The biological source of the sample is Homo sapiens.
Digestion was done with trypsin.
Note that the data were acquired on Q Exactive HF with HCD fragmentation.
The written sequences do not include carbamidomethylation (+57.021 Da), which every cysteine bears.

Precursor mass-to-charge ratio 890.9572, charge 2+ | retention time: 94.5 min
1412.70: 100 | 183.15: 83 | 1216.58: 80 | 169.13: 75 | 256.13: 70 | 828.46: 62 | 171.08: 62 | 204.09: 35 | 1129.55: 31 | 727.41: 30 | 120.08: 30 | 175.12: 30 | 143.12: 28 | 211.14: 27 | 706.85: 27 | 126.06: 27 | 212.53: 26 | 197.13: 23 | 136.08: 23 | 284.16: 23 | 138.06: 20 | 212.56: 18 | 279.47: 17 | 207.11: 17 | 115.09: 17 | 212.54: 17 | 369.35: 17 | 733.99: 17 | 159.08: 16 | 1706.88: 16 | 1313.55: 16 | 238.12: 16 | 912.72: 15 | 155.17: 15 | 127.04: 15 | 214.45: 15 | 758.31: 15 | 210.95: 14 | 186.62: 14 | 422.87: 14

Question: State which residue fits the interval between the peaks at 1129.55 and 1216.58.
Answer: For a gap of 87.03, the match is serine (S), with residue mass 87.03.

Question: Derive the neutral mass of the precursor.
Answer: Mass (neutral) 1779.900 Da, computed as (m/z − 1.00728) × 2.

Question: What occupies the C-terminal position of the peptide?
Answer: R = arginine.

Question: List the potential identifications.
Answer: SAPLPVSADDTPEVLNR
Estimated probability: 0.99
Close rivals: none close

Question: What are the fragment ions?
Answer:
* 175.12 = y1
* 727.41 = y6
* 828.46 = y7
* 1129.55 = y10
* 1216.58 = y11
* 1412.70 = y13
* 706.85 = y13^2
* 159.08 = b2
* 256.13 = b3
* 238.12 = b3-H2O
* 284.16 = int PVS

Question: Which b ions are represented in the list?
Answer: b2 and b3.

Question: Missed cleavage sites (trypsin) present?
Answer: No.

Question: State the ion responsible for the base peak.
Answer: The peak at m/z 1412.70 is y13: the last 13 residues (PVSADDTPEVLNR), charge 1+.

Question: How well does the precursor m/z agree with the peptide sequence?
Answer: The calculated m/z equals 890.9574; accordingly, the error equals -0.2 ppm.